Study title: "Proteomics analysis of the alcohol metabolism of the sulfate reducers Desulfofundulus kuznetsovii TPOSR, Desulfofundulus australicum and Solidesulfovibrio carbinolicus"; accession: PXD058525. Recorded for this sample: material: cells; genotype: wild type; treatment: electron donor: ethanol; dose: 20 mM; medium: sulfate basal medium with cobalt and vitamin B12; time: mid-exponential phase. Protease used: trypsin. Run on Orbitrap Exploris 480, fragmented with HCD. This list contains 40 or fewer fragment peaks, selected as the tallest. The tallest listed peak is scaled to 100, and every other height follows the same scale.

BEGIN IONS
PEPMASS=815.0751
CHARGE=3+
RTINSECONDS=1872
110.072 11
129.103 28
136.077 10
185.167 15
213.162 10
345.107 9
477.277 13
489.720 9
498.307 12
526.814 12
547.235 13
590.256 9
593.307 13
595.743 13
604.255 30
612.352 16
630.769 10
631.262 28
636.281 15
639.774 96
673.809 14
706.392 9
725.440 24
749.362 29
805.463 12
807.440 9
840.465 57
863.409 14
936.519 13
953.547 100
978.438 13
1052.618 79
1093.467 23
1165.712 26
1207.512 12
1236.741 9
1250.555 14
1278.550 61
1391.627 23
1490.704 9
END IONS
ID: SNRYDINDDNALVIDINHLTK
Probability correct: 90%
PTMs: none
Chemical formula: C104H167N31O37
Precursor error: -4.3 ppm
Matched intensity: 93%
Bond coverage: 13 of 20
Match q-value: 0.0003
Protein match: Macrolide ABC transporter ATP-binding protein (C3Y92_01710, A0A4P6HI40)
Protein positions: 2-22
Observed mass: 2442.203 Da
What each peak is:
110.07 → Imm-H
129.10 → y1-H2O
136.08 → Imm-Y
185.17 → int. LV-CO
213.16 → int. LV
345.11 → int. NDD
477.28 → y8++
489.72 → b8++
498.31 → y4
526.81 → y9++
547.24 → b9++
595.74 → b10-NH3++
604.26 → b10++
612.35 → y5
630.77 → b11-H2O++
631.26 → b11-NH3++
636.28 → b5
639.77 → b11++
725.44 → y6
749.36 → b6
840.47 → y7
863.41 → b7
936.52 → y8-NH3
953.55 → y8
978.44 → b8
1052.62 → y9
1093.47 → b9
1165.71 → y10
1207.51 → b10
1236.74 → y11
1250.56 → a11
1278.55 → b11
1391.63 → b12
1490.70 → b13